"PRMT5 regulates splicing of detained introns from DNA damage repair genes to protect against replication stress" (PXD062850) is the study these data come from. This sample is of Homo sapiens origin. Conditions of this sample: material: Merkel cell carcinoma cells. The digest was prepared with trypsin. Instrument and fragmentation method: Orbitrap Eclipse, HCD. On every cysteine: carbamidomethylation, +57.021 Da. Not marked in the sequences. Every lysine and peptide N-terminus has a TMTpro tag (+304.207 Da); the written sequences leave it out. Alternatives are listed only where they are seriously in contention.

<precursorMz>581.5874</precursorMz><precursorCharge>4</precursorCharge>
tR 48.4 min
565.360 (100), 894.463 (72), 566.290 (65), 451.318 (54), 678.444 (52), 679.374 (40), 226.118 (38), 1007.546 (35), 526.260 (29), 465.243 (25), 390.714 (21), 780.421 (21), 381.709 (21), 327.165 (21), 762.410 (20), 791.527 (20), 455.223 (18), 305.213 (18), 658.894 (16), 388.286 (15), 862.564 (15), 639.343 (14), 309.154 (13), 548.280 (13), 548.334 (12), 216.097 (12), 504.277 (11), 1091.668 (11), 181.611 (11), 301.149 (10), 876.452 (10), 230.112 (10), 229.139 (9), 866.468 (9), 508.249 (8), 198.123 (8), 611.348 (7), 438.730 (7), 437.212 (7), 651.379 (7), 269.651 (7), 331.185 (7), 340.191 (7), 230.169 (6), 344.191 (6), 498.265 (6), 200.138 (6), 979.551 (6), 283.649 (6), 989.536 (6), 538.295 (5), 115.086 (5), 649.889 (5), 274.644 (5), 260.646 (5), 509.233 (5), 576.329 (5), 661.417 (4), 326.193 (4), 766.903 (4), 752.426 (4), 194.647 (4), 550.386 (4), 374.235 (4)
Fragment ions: y1 +K 451.318; y2 +N 565.360; y3 +L 678.444; y4 +L 791.527; y5 +A 862.564; y7 +TQ 1091.668; y9 2+ +PQ 658.894; b1 +C 465.243; b2 +T 566.290; b3 +L 679.374; b4 +T 780.421; b5 +N 894.463; b6 +I 1007.546; y2-NH3 548.334; y3-NH3 661.417; y9-H2O 2+ 649.889; b2-H2O 548.280; b4-H2O 762.410; b5-H2O 876.452; b6-H2O 989.536; a2 538.295; a3 651.379; a4 752.426; a5 866.468; a6 979.551; int PQ-CO 198.123; int TN 216.097; int PQ 226.118; int QT 230.112; int TQA 301.149; int PQT-H2O 309.154; int PQT 327.165; int PQTQ 455.223; int PQTQA 526.260; int PQTQAL 639.343; tag ion 305.213
Candidate: CTLTNIPQTQALLNK
Assignment confidence: 99%
Also possible: n/a
Modified residues: only the fixed ones
Formula: C89[13C]14H177N23[15N]4O30S
Precursor mass error: -0.9 ppm
Share of listed intensity explained: 79%
Bond coverage: 12 of 14
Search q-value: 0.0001
From protein: Protein transport protein Sec24B (SEC24B, O95487)
Observed mass: 2322.320 Da